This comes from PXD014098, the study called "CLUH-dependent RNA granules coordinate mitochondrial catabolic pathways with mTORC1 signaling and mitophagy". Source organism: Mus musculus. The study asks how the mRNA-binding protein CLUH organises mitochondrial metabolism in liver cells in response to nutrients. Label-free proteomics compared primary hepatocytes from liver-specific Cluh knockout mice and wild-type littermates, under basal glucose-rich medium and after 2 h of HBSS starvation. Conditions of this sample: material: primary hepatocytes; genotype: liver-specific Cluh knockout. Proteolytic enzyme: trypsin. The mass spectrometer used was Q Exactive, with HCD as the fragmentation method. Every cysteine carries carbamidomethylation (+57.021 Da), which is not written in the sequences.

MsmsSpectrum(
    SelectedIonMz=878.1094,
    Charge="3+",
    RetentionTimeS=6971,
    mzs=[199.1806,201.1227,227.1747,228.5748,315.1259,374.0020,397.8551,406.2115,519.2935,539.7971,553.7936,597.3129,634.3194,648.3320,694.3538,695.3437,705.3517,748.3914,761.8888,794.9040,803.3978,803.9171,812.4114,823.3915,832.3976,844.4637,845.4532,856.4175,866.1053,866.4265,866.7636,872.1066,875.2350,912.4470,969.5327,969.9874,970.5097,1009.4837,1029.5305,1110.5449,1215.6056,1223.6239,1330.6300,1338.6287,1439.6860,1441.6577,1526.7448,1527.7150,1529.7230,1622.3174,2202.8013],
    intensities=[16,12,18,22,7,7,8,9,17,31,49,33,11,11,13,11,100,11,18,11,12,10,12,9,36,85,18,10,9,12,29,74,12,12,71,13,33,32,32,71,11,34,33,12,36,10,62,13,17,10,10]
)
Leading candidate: LLRFQSSHHSTDITSLDQYVER, probability 90%
Elemental formula: C114H178N34O38
Calculated monoisotopic mass: 2631.3041 Da
Error: +0.9 ppm
Intensity explained: 59%
Bond coverage: 9 of 21
Source protein: Endoplasmin (Hsp90b1, P08113)
Measured neutral mass: 2631.306 Da
Order not shown by the fragments: R3-H8, S15-D17, Q18-R22
Assignments: {"199.1806": "a2+", "201.1227": "int SL", "227.1747": "b2+", "553.7936": "b9++", "597.3129": "b10++", "694.3538": "y5+", "705.3517": "b12++", "761.8888": "b13++", "803.3978": "b14-H2O++", "803.9171": "b14-NH3++", "812.4114": "b14++", "823.3915": "y14-H2O++", "832.3976": "y14++", "872.1066": "p-H2O+++", "969.5327": "b8+", "969.9874": "b17++", "1009.4837": "y8+", "1110.5449": "y9+", "1223.6239": "y10+", "1338.6287": "y11+", "1439.6860": "y12+", "1526.7448": "y13+"}